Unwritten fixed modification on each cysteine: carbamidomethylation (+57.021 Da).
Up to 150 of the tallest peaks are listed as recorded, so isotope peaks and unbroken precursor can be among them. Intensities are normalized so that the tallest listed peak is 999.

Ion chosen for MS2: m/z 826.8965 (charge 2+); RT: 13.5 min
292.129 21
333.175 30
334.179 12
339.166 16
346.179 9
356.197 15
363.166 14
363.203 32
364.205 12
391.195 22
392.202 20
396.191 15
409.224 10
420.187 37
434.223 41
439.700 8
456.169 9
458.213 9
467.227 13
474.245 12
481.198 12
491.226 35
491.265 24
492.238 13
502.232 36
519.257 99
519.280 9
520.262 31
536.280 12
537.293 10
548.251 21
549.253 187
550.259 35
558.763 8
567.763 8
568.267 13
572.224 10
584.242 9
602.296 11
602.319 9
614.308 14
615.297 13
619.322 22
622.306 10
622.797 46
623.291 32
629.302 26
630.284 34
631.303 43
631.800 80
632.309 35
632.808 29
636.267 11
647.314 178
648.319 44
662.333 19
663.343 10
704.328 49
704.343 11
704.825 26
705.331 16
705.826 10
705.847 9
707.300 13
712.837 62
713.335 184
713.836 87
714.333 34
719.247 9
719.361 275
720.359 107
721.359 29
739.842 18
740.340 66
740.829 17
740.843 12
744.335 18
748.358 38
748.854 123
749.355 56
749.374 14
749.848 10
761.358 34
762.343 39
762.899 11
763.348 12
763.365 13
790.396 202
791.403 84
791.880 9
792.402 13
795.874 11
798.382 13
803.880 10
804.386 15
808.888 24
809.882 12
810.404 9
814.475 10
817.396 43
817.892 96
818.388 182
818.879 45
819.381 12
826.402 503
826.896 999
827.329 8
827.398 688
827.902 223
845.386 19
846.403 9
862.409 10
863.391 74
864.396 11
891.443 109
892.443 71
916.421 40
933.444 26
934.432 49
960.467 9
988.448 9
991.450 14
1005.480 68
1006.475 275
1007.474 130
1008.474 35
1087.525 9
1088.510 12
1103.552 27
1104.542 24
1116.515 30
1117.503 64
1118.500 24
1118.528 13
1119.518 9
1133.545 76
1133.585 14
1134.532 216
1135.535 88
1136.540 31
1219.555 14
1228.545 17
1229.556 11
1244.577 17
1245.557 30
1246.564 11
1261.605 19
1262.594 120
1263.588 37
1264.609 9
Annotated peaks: 333.175 y3 +DAK, 434.223 y4 +T, 549.253 y5 +D, 662.333 y6 +L, 719.361 y7 +G, 790.396 y8 +A, 891.443 y9 +T, 1006.475 y10 +N(deam), 1134.532 y11 +Q, 567.763 y11^2+, 1262.594 y12 +Q, 631.800 y12^2+, 713.335 y13^2+ +Y, 748.854 y14^2+ +A, 798.382 y15^2+ +V, 391.195 b4, 519.257 b5 +Q, 647.314 b6 +Q, 762.343 b7 +N(deam), 863.391 b8 +T, 934.432 b9 +A, 991.450 b10 +G, 1219.555 b12 +LD, 988.448 y10-H2O, 1116.515 y11-H2O, 1117.503 y11-NH3, 558.763 y11-H2O^2+, 1244.577 y12-H2O, 1245.557 y12-NH3, 622.797 y12-H2O^2+, 623.291 y12-NH3^2+, 704.328 y13-H2O^2+, 739.842 y14-H2O^2+, 740.340 y14-NH3^2+, 502.232 b5-NH3, 629.302 b6-H2O, 630.284 b6-NH3, 744.335 b7-H2O, 845.386 b8-H2O, 916.421 b9-H2O, 1087.525 b11-NH3, 363.203 a4, 491.265 a5, 619.322 a6, 817.892 prec-H2O^2+, 818.388 prec-NH3^2+, 826.896 prec^2+, 292.129 internal YQ, 334.179 internal VAY, 363.166 internal AYQ, 420.187 internal YQQ, 491.226 internal AYQQ, 364.205 a4 isotope, 520.262 b5 isotope, 550.259 y5 isotope, 648.319 b6 isotope, 704.825 y13-H2O^2+ isotope, 705.331 y13-H2O^2+ 2nd isotope, 713.836 y13^2+ isotope, 714.333 y13^2+ 2nd isotope, 720.359 y7 isotope, 721.359 y7 2nd isotope, 740.843 y14-NH3^2+ isotope, 749.355 y14^2+ isotope, 763.348 b7 isotope, 791.403 y8 isotope, 792.402 y8 2nd isotope, 827.398 prec^2+ isotope, 827.902 prec^2+ 2nd isotope, 864.396 b8 isotope, 892.443 y9 isotope, 1007.474 y10 isotope, 1008.474 y10 2nd isotope, 1118.500 y11-NH3 isotope, 1135.535 y11 isotope, 1136.540 y11 2nd isotope, 1246.564 y12-NH3 isotope, 1263.588 y12 isotope
Candidate: GVAYQQN(deam)TAGLDTDAK (prob. 99%)
Precursor mass error: +5.7 ppm
Matched intensity: 78%
Cleavages seen: 13 of 15
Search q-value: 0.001
Measured neutral mass: 1651.778 Da
Residues whose order the peaks leave open: D14-K16

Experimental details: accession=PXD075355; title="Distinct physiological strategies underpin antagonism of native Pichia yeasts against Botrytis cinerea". The study's record names Pichia kudriavzevii and Pichia kluyveri. Sample conditions: material: cells from culture; treatment: mono-culture. Proteolytic enzyme: trypsin. Acquired on timsTOF Pro.